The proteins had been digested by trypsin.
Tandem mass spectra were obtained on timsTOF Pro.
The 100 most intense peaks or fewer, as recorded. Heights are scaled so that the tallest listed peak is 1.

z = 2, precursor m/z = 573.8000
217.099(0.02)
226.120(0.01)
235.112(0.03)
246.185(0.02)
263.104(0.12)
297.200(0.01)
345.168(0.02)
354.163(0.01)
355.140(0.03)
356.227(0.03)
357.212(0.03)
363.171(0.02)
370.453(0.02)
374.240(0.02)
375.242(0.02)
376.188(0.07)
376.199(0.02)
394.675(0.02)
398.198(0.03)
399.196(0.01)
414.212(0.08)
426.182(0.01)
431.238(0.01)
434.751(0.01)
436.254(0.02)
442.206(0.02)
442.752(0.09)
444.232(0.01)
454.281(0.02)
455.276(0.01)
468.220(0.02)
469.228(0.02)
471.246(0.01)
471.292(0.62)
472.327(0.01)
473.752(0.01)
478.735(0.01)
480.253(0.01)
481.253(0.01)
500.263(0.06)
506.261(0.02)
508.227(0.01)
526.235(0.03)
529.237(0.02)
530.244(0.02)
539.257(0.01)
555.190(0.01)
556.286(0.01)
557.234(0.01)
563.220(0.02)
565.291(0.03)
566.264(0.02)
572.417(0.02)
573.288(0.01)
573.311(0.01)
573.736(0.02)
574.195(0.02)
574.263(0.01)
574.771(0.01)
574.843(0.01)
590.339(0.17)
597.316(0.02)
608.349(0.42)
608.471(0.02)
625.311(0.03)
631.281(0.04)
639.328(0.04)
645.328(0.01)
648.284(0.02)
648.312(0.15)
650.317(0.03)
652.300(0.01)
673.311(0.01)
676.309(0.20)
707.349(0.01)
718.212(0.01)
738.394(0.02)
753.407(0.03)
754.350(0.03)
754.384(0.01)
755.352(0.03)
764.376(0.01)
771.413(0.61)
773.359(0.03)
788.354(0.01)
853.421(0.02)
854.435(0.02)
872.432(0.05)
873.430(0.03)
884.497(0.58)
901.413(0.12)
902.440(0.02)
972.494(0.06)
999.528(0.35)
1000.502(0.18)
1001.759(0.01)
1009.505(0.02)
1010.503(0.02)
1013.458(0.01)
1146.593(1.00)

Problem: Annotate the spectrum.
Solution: 246.185 [y2+ +VK]; 374.240 [y3+ +Q]; 471.292 [y4+ +P]; 608.349 [y5+ +H]; 771.413 [y6+ +Y]; 884.497 [y7+ +I]; 442.752 [y7++]; 999.528 [y8+ +D]; 500.263 [y8++]; 263.104 [b2+ +FD]; 376.188 [b3+ +I]; 539.257 [b4+ +Y]; 676.309 [b5+ +H]; 773.359 [b6+ +P]; 901.413 [b7+ +Q]; 1000.502 [b8+ +V]; 356.227 [y3-H2O+]; 357.212 [y3-NH3+]; 754.384 [y6-NH3+]; 442.206 [b7-H2O++]; 235.112 [a2+]; 648.312 [a5+]; 873.430 [a7+]; 972.494 [a8+]; 565.291 [prec-NH3++]; 1146.593 [prec+]; 226.120 [internal PQ]; 414.212 [internal IYH]; 529.237 [internal DIYH]

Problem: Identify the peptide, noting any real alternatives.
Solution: FDIYHPQVK (confidence 99%)

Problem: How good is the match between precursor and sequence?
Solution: Calculated m/z 573.8007 implies an error of -1.3 ppm.